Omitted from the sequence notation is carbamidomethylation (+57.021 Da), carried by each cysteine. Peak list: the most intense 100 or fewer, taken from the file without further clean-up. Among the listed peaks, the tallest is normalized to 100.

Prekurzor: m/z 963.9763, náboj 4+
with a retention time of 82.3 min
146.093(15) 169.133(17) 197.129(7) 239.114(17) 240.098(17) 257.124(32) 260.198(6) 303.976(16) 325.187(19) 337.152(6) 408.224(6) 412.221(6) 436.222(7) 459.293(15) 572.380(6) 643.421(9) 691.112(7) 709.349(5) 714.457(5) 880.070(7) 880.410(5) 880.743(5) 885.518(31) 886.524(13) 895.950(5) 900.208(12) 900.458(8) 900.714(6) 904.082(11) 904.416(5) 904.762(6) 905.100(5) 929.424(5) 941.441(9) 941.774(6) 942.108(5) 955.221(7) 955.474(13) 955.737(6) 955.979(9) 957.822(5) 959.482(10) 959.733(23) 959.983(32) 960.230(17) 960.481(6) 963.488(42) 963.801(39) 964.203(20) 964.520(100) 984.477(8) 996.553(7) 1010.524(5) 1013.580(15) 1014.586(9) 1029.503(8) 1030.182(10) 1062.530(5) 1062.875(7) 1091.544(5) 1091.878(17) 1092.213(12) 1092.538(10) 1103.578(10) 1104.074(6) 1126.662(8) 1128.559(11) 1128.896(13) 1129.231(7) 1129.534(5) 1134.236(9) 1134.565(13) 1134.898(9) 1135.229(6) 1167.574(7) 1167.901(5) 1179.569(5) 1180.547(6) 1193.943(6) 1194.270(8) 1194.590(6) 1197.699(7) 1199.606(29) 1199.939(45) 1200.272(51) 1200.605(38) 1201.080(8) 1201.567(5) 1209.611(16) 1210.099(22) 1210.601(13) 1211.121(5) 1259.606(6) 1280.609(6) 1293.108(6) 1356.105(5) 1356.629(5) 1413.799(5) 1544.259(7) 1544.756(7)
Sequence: QQPVQSVSESDLHPDWPSHLGDTDALQGNAAIAQIK
P(correct): 0.99
Other candidates: nothing close
Calculated monoisotopic mass: 3851.8715 Da
Intensity explained: 54%
Bond coverage: 18 of 35
Source protein: Golgin B1 (GOLGB1, A0AAA9SMB5)
Position in protein: 1283-1318
Neutral mass: 3851.876 Da
Marked peaks: 260.198 y(2), 459.293 y(4), 572.380 y(5), 643.421 y(6), 714.457 y(7), 885.518 y(9), 1013.580 y(10), 1126.662 y(11), 1197.699 y(12), 1413.799 y(14), 1010.524 y(20)++, 1103.578 y(21)++, 1209.611 y(23)++, 1029.503 y(29)+++, 1062.530 y(30)+++, 1091.544 y(31)+++, 1134.236 y(32)+++, 1199.606 y(34)+++, 257.124 b(2), 996.553 y(10)-NH3, 1201.080 y(23)-NH3++, 239.114 b(2)-H2O, 240.098 b(2)-NH3, 337.152 b(3)-NH3, 436.222 b(4)-NH3, 1280.609 b(12)-H2O, 709.349 b(13)-H2O++, 959.482 precursor-H2O++++, 959.733 precursor-NH3++++, 169.133 int. PV-CO, 197.129 int. PV, 325.187 int. QPV, 412.221 int. PVQS, 886.524 y(9) iso1, 959.983 precursor-NH3++++ iso1, 960.230 precursor-NH3++++ iso2, 960.481 precursor-NH3++++ iso3, 1014.586 y(10) iso1, 1091.878 y(31)+++ iso1, 1092.213 y(31)+++ iso2, 1092.538 y(31)+++ iso3, 1104.074 y(21)++ iso1, 1134.565 y(32)+++ iso1, 1134.898 y(32)+++ iso2, 1135.229 y(32)+++ iso3, 1199.939 y(34)+++ iso1, 1200.272 y(34)+++ iso2, 1200.605 y(34)+++ iso3

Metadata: This sample is of Bos taurus origin. Protease for the digest: trypsin. Spectra were acquired by HCD fragmentation; the instrument was Q Exactive.